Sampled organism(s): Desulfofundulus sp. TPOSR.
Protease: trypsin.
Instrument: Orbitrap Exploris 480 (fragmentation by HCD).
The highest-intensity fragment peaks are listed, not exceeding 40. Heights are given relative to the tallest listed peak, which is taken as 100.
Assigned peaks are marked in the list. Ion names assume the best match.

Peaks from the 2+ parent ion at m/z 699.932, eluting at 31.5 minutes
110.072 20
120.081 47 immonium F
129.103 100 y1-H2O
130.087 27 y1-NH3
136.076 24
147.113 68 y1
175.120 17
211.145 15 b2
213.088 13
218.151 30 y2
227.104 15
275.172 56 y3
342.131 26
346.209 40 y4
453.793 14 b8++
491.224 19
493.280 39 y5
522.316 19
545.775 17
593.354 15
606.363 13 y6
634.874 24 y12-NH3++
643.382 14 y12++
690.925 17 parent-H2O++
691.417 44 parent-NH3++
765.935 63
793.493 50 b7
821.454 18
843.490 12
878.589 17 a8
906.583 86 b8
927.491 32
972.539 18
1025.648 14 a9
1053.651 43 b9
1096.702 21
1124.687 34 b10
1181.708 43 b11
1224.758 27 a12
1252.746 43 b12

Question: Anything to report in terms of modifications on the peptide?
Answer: No reportable modification.

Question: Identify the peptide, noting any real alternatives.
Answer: LPVRDVLIFAGAK
Match confidence: very strong

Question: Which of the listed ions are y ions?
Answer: y1, y2, y3, y4, y5, y6 and y12.